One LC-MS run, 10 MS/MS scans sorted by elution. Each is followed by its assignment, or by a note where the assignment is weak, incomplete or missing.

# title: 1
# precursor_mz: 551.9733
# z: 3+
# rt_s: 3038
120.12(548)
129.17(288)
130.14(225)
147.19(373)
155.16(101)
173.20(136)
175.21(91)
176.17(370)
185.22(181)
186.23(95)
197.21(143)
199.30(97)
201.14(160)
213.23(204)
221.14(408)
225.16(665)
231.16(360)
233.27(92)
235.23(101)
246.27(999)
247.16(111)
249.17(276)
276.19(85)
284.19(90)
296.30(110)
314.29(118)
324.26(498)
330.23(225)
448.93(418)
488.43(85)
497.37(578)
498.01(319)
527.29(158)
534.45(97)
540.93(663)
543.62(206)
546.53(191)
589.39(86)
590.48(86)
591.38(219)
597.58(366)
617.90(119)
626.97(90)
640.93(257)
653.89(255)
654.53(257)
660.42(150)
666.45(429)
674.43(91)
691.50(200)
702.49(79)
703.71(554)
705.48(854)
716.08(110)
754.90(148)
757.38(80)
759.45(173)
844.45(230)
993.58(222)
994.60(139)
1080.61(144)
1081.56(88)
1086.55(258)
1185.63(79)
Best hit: FTVLISPHVNK[Carbamidomethyl]DAR - 70%
Peaks accounted for:
m/z 120.12: immonium F
m/z 175.21: y1
m/z 221.14: a2
m/z 231.16: b2-H2O or b4++
m/z 246.27: y2
m/z 249.17: b2
m/z 330.23: b3-H2O
m/z 448.93: y7++
m/z 497.37: y8++
m/z 498.01: b9++
m/z 540.93: y9++
m/z 597.58: y10++
m/z 653.89: y11++
m/z 660.42: y5
m/z 703.71: y12++
m/z 759.45: y6
m/z 993.58: y8
m/z 1080.61: y9
m/z 1081.56: y9 13C

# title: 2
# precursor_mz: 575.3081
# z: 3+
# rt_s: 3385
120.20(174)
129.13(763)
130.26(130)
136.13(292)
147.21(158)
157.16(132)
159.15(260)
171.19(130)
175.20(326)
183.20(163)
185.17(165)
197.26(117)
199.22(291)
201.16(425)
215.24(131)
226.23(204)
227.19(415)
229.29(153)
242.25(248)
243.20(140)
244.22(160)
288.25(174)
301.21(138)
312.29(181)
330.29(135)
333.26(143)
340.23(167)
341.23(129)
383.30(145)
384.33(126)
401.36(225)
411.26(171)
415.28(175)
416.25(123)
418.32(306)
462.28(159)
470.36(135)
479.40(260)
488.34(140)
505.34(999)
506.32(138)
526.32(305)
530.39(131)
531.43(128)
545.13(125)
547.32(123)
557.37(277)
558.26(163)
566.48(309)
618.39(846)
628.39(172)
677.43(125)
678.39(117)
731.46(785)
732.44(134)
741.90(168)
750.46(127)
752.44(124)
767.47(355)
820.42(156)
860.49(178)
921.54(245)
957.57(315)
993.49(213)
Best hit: LKPQN[Deamidated]GQPELISGWR - 80% / LKPQNGQ[Deamidated]PELISGWR - 10% / LKPQ[Deamidated]NGQPELISGWR - 10%
Peaks accounted for, assuming the first:
m/z 157.16: y1-H2O
m/z 159.15: immonium W
m/z 175.20: y1
m/z 242.25: b2
m/z 418.32: y3
m/z 479.40: y8++
m/z 488.34: b9-H2O++ or y4-NH3
m/z 505.34: y4
m/z 506.32: y4 13C
m/z 618.39: y5
m/z 731.46: y6
m/z 732.44: y6 13C
m/z 741.90: y13++
m/z 767.47: b7
m/z 860.49: y7
m/z 957.57: y8
m/z 993.49: b9

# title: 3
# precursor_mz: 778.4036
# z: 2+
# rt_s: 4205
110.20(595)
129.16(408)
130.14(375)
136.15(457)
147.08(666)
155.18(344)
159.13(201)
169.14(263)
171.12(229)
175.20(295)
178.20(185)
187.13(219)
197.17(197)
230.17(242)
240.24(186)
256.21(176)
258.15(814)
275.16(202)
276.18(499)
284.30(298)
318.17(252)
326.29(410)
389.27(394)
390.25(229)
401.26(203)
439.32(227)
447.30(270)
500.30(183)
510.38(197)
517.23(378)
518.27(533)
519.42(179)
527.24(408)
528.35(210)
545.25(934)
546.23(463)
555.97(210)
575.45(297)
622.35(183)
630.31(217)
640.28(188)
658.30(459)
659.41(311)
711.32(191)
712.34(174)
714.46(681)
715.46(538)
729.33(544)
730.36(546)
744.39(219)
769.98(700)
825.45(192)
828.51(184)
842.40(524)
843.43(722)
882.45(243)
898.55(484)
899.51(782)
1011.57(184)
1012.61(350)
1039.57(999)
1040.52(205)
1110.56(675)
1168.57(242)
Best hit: [Acetyl]-YSDHIALPVEIEK - 85%
Precursor mass error: -0.2 ppm | Matched intensity: 40%
Peaks accounted for:
m/z 110.20: immonium H
m/z 129.16: y1-H2O
m/z 136.15: immonium Y
m/z 147.08: y1
m/z 178.20: a1
m/z 275.16: b2-H2O
m/z 276.18: y2
m/z 389.27: y3
m/z 500.30: y4-H2O
m/z 517.23: a4
m/z 518.27: y4
m/z 519.42: y4 13C
m/z 527.24: b4-H2O
m/z 545.25: b4
m/z 630.31: a5
m/z 640.28: b5-H2O
m/z 658.30: b5
m/z 711.32: b6-H2O
m/z 714.46: y6
m/z 729.33: b6
m/z 842.40: b7
m/z 898.55: y8
m/z 1011.57: y9

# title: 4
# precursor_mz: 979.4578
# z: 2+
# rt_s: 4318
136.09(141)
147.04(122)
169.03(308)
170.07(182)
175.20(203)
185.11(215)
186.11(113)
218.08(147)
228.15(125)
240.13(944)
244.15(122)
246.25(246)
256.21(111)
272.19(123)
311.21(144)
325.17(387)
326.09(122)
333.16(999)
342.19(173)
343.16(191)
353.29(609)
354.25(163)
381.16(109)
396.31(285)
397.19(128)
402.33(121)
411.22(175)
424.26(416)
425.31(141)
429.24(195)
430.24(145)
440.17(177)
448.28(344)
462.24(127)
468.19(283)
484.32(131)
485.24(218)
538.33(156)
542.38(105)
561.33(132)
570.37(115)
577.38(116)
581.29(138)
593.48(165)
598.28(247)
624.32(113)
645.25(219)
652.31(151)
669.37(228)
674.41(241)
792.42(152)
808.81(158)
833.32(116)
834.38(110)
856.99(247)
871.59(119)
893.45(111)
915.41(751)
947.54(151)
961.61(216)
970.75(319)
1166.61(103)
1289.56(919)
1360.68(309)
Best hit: NMPAALAPC[Carbamidomethyl]ENDLLN[Deamidated]GTR - 99%
Precursor mass error: -1.2 ppm | Matched intensity: 43%
Peaks accounted for:
m/z 175.20: y1
m/z 218.08: a2
m/z 228.15: b2-H2O
m/z 246.25: b2
m/z 325.17: b3-H2O
m/z 333.16: y3
m/z 343.16: b3
m/z 448.28: y4
m/z 468.19: b5-NH3
m/z 485.24: b5
m/z 561.33: y5
m/z 570.37: a6
m/z 581.29: b6-NH3
m/z 598.28: b6
m/z 645.25: y11++
m/z 652.31: b7-NH3
m/z 669.37: b7
m/z 674.41: y6
m/z 856.99: y16++
m/z 970.75: p-H2O++
m/z 1289.56: y11
m/z 1360.68: y12

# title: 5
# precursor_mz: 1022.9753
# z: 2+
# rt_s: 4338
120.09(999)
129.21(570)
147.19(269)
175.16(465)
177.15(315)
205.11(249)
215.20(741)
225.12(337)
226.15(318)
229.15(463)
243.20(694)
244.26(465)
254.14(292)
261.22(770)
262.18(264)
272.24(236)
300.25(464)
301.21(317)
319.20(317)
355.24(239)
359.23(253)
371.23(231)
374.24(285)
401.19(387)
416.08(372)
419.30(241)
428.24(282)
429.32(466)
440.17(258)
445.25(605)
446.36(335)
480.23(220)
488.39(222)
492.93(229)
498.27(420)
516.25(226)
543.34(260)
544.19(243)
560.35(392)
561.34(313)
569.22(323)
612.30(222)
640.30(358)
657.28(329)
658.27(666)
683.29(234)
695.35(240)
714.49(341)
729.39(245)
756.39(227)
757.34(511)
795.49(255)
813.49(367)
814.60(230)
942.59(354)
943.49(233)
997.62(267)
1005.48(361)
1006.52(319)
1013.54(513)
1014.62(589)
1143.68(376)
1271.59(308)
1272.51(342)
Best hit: ELGFNNVEEAED[Dehydrated]GVDALNK - 80%
Peaks accounted for:
m/z 120.09: immonium F
m/z 129.21: y1-H2O
m/z 147.19: y1
m/z 215.20: a2
m/z 225.12: b2-H2O
m/z 243.20: b2
m/z 261.22: y2
m/z 272.24: a3
m/z 300.25: b3
m/z 374.24: y3
m/z 419.30: a4
m/z 428.24: y4-NH3
m/z 429.32: b4-H2O
m/z 445.25: y4
m/z 543.34: b5-H2O or y5-NH3
m/z 560.35: y5
m/z 657.28: b6-H2O
m/z 756.39: b7-H2O
m/z 795.49: y8-H2O
m/z 813.49: y8
m/z 814.60: y8 13C
m/z 942.59: y9
m/z 943.49: y9 13C
m/z 1013.54: y10
m/z 1271.59: y12

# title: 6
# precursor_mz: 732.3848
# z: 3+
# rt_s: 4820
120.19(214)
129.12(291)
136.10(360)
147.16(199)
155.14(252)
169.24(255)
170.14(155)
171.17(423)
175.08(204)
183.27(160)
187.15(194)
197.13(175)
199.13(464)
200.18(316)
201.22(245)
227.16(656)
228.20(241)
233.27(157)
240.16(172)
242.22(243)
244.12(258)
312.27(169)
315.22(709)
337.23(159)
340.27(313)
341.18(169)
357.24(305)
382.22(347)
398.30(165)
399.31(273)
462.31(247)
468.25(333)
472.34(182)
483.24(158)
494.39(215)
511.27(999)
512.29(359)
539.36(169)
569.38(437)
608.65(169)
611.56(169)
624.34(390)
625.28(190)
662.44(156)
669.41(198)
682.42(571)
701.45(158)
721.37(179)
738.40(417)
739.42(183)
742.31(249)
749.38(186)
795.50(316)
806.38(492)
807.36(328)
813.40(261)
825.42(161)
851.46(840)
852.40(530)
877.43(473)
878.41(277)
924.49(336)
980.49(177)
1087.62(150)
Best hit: [Delta:H(2)C(2)]-AGLNEINLPELQAGSSIM[Oxidation]PAK - 80%
Peaks accounted for:
m/z 129.12: y1-H2O
m/z 147.16: y1
m/z 155.14: b2
m/z 240.16: a3
m/z 315.22: y3
m/z 382.22: b4
m/z 462.31: y4
m/z 483.24: a5
m/z 511.27: b5
m/z 512.29: b5 13C
m/z 539.36: b10++
m/z 624.34: b6 or y12++
m/z 662.44: y6
m/z 721.37: b7-NH3
m/z 738.40: b7
m/z 739.42: b7 13C
m/z 749.38: y7
m/z 806.38: y8
m/z 807.36: y8 13C
m/z 851.46: b8
m/z 852.40: b8 13C
m/z 877.43: y9
m/z 878.41: y9 13C
m/z 980.49: b19-H2O++

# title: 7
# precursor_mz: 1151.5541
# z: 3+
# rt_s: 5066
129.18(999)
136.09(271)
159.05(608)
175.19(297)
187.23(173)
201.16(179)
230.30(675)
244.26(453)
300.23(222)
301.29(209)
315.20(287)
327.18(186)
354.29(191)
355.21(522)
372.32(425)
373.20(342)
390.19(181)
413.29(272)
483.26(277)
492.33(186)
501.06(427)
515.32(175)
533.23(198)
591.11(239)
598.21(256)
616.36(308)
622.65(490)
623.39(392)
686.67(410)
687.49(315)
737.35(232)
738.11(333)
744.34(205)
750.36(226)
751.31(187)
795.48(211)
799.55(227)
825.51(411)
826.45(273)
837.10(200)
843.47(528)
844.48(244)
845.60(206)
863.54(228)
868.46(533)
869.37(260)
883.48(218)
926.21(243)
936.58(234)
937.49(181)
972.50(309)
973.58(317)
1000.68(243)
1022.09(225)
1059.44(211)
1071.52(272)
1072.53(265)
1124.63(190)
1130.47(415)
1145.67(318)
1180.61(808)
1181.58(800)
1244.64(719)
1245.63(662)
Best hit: EGWQDKVEVLSSGADDYVTKPFHIEEVM[Oxidation]AR with an M+1 precursor - 99%
Matched intensity: 36%
Peaks accounted for:
m/z 136.09: immonium Y
m/z 159.05: immonium W
m/z 175.19: y1
m/z 187.23: b2 or b3++
m/z 355.21: b3-H2O
m/z 483.26: b4-H2O
m/z 492.33: y4
m/z 501.06: y8++ or b4
m/z 598.21: b5-H2O
m/z 616.36: b5
m/z 744.34: b6
m/z 750.36: y6
m/z 843.47: b7
m/z 844.48: b7 13C
m/z 863.54: y7
m/z 868.46: y14++
m/z 926.21: y15++
m/z 972.50: b8
m/z 1000.68: y8
m/z 1071.52: b9
m/z 1244.64: y10
m/z 1245.63: y10 13C

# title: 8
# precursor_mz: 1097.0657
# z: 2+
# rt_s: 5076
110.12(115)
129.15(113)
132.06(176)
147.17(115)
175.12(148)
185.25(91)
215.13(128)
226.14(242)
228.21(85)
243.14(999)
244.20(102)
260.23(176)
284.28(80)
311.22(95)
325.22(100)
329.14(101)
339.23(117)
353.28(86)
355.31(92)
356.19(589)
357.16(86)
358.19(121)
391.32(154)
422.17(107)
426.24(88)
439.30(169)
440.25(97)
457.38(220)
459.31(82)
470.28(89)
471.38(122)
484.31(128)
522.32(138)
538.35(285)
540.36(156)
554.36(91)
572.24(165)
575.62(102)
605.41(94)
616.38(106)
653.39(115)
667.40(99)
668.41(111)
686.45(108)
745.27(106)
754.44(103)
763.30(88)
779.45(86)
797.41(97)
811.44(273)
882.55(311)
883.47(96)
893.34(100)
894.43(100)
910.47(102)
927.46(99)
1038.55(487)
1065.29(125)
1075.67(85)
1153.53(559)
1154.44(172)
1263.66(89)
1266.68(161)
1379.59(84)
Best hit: NQLTTQQLIN[Deamidated]GVAGTDFMLK - 99%
Precursor mass error: +1.0 ppm | Matched intensity: 63%
Peaks accounted for:
m/z 129.15: y1-H2O
m/z 147.17: y1
m/z 215.13: a2
m/z 226.14: b2-NH3
m/z 243.14: b2
m/z 260.23: y2
m/z 339.23: b3-NH3
m/z 356.19: b3
m/z 357.16: b3 13C
m/z 391.32: y3
m/z 439.30: b4-H2O
m/z 457.38: b4
m/z 538.35: y4
m/z 540.36: b5-H2O
m/z 653.39: y5
m/z 668.41: b6-H2O
m/z 686.45: b6
m/z 754.44: y6
m/z 797.41: b7-NH3
m/z 811.44: y7
m/z 882.55: y8
m/z 883.47: y8 13C
m/z 910.47: b8-NH3
m/z 927.46: b8
m/z 1038.55: y10
m/z 1153.53: y11
m/z 1154.44: y11 13C
m/z 1266.68: y12

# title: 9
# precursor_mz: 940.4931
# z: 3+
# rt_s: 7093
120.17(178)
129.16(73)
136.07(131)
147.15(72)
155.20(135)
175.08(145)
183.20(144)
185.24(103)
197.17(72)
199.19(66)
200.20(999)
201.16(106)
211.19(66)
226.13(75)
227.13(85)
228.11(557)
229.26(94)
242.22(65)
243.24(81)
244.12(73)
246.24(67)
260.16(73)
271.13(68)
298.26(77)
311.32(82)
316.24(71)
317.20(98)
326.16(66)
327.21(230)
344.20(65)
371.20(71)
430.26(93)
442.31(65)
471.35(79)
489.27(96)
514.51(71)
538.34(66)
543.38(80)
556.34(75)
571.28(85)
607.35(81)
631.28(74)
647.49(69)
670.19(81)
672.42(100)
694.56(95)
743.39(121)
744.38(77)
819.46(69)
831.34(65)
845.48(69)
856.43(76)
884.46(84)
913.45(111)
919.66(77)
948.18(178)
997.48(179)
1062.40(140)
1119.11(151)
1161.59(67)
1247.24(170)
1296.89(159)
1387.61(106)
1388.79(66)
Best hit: NIVGSLLEVGAHNQPESW[Dioxidation]IAELLAAR - 85%
Precursor mass error: -1.4 ppm | Matched intensity: 54%
Peaks accounted for:
m/z 175.08: y1
m/z 200.20: a2
m/z 211.19: b2-NH3
m/z 228.11: b2
m/z 246.24: y2
m/z 317.20: y3
m/z 327.21: b3
m/z 430.26: y4
m/z 471.35: b5
m/z 543.38: y5
m/z 556.34: a6
m/z 672.42: y6
m/z 694.56: y12++
m/z 743.39: y7
m/z 856.43: y8
m/z 919.66: y16++
m/z 948.18: y17++
m/z 997.48: y18++
m/z 1062.40: y19++
m/z 1161.59: y10
m/z 1247.24: y23++
m/z 1296.89: y24++
m/z 1387.61: y12
m/z 1388.79: y12 13C

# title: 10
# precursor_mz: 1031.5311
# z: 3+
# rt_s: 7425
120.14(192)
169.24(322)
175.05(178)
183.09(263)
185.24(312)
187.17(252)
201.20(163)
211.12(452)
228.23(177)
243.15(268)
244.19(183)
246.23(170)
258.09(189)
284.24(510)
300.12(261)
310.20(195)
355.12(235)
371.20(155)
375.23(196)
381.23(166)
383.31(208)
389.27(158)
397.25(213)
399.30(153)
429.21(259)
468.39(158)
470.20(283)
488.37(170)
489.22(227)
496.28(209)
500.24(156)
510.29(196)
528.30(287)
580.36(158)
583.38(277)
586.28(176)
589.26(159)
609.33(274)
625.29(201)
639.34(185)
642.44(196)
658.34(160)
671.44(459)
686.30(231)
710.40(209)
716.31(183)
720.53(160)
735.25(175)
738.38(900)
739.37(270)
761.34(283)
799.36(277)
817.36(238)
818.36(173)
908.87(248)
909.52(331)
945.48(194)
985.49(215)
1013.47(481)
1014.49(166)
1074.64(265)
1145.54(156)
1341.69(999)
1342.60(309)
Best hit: GEIEPLVPWGELSM[Oxidation]PVPGLELASWIEAR with an M+1 precursor - 95%
Matched intensity: 38%
Peaks accounted for:
m/z 175.05: y1
m/z 187.17: b2
m/z 246.23: y2
m/z 300.12: b3
m/z 375.23: y3
m/z 381.23: y6++
m/z 429.21: b4
m/z 470.20: y4-H2O
m/z 488.37: y4
m/z 639.34: b6
m/z 671.44: y12++
m/z 710.40: a7
m/z 738.38: b7
m/z 739.37: b7 13C
m/z 761.34: y6
m/z 817.36: b15-H2O++ or b8-H2O
m/z 945.48: y8
m/z 1074.64: y9
m/z 1341.69: y12
m/z 1342.60: y12 13C

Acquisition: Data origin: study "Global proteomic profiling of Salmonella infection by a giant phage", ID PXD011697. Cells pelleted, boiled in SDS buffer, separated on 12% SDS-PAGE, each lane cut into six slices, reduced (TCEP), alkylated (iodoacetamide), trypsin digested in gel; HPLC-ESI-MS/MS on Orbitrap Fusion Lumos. Recorded for this sample: organism: Salmonella enterica serovar Typhimurium; material: cells; medium: M9CA medium with glucose. Proteolysis was carried out with trypsin. Instrument = Orbitrap Fusion Lumos. Fragment m/z values are accurate only to about 0.5.